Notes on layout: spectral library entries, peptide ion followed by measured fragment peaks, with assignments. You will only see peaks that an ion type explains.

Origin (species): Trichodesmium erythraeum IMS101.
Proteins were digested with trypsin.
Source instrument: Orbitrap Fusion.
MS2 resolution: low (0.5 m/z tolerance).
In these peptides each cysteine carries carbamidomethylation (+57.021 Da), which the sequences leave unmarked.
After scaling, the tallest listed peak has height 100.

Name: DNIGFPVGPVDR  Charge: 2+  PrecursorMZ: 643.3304
739.35/100.0 <y_7>
230.07/46.4 <b_2>
740.36/46.1 <y_7 isotope>
943.46/43.8 <y_9>
175.13/27.5 <y_1>
543.21/22.5 <y_5>
944.45/18.1 <y_9 isotope>
886.38/12.3 <y_8>
544.23/8.9 <y_5 isotope>
370.18/8.6 <y_7^2+>
213.12/8.5 <b_2-NH3>
212.07/8.4 <b_2-H2O>
343.17/8.3 <b_3>
526.22/7.9 <y_5-NH3>
721.33/7.1 <y_7-H2O>
400.19/6.4 <b_4>
383.17/5.8 <b_4-NH3>
926.38/5.3 <y_9-NH3>
486.24/5.1 <y_4>
Posterior probability: 99%

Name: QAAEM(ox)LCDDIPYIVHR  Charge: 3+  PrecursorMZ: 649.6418
784.42/100.0 <y_6>
136.02/30.8 <imm Y>
524.31/22.8 <y_4>
392.71/19.5 <y_6^2+>
687.33/16.2 <y_5>
660.30/16.1 <b_6>
175.13/15.0 <y_1>
400.16/12.6 <b_4>
529.23/12.5 <b_5-H2O>
1032.38/11.7 <b_9-H2O>
897.45/8.5 <y_7>
Posterior probability: 99%

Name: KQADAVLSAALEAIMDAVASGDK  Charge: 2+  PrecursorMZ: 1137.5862
893.38/100.0 <y_9>
647.26/95.9 <y_7>
613.29/90.3 <b_6>
477.17/60.6 <y_5>
576.29/60.0 <y_6>
648.32/49.3 <y_7 isotope>
406.12/45.7 <y_4>
698.39/45.3 <a_7>
1548.79/43.2 <y_16>
762.18/42.5 <y_8>
1549.60/40.5 <y_16 isotope>
300.18/40.0 <a_3>
785.37/39.4 <a_8>
1006.51/38.2 <y_10>
328.14/37.6 <b_3>
1268.60/33.9 <b_13>
319.16/32.6 <y_3>
708.32/32.5 <b_7-H2O>
1206.44/31.2 <y_12>
585.26/30.6 <a_6>
1197.64/28.5 <b_12>
Posterior probability: 99%